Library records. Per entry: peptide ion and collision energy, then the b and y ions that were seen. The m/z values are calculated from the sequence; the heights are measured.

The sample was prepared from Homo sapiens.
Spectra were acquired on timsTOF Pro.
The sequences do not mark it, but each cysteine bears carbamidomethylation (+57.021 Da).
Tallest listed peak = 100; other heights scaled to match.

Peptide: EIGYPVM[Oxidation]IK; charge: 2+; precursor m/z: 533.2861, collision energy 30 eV
300.155;40% (b3)
407.232;52% (y3)
506.301;51% (y4)
603.353;100% (y5)
823.438;18% (y7)

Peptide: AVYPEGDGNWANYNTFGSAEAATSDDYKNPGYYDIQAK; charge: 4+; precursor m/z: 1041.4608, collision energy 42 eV
334.176;25% (b3)
574.320;43% (y5)
584.785;84% (y10++)
617.293;20% (b6)
732.320;23% (b7)
737.383;43% (y6)
888.907;52% (y15++)
974.950;37% (y17++)
1010.468;75% (y18++)
1054.520;33% (y9)
1074.990;51% (y19++)
1089.464;30% (b10)
1110.508;53% (y20++)
1154.024;43% (y21++)
1160.501;5% (b11)
1182.535;100% (y22++)
1256.069;38% (y23++)
1274.544;41% (b12)
1363.615;56% (y25++)
1652.698;6% (b15)

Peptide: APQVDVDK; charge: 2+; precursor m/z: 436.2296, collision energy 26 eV
262.140;60% (y2)
361.208;93% (y3)
396.224;82% (b4)
476.235;57% (y4)
511.251;76% (b5)
575.304;62% (y5)
610.320;7% (b6)
703.362;100% (y6)
800.415;66% (y7)

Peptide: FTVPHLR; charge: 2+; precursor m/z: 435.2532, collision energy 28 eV
288.203;27% (y2)
348.192;10% (b3)
425.262;35% (y3)
522.315;100% (y4)
621.383;29% (y5)
722.431;50% (y6)

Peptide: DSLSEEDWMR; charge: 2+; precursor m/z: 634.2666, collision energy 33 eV
607.266;59% (y4)
736.308;35% (y5)
865.351;58% (y6)
952.383;100% (y7)
1065.467;64% (y8)

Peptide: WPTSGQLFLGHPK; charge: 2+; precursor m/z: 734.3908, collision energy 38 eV
244.166;91% (y2)
381.224;53% (y3)
438.246;47% (y4)
472.219;59% (b4)
551.330;37% (y5)
698.398;100% (y6)
770.383;10% (b7)
811.482;43% (y7)
917.452;45% (b8)
939.541;43% (y8)
996.562;38% (y9)
1083.595;41% (y10)
1184.642;11% (y11)
1224.616;27% (b11)
1281.695;15% (y12)

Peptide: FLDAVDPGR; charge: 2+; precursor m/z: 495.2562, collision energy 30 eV
329.193;50% (y3)
376.187;42% (b3)
447.224;50% (b4)
543.289;41% (y5)
614.326;24% (y6)
729.353;100% (y7)
758.372;68% (b7)
842.437;31% (y8)

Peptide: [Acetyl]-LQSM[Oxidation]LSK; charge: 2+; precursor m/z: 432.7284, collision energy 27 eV
234.145;68% (y2)
347.229;100% (y3)
371.193;54% (b3)
494.264;63% (y4)
518.228;93% (b4)
581.296;34% (y5)

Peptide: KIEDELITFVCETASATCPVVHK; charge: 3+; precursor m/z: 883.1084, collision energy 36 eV
284.172;56% (y2)
383.240;50% (y3)
482.309;52% (y4)
579.361;41% (y5)
585.800;65% (y11++)
728.383;24% (b6)
730.337;100% (y13++)
739.392;35% (y6)
840.440;58% (y7)
911.477;17% (y8)
942.514;34% (b8)
998.509;57% (y9)
1069.546;14% (y10)
1089.583;10% (b9)
1139.048;54% (y20++)
1170.594;43% (y11)
1188.651;18% (b10)
1203.569;31% (y21++)

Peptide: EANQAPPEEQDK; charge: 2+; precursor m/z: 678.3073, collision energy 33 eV
443.188;87% (b4)
514.226;62% (b5)
519.241;72% (y4)
745.336;41% (y6)
842.389;81% (y7)
913.426;96% (y8)
966.416;100% (b9)
1041.485;93% (y9)

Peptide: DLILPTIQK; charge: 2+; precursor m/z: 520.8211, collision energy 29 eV
229.118;71% (b2)
275.171;75% (y2)
342.202;46% (b3)
388.255;47% (y3)
489.303;26% (y4)
586.356;82% (y5)
699.440;100% (y6)
812.524;40% (y7)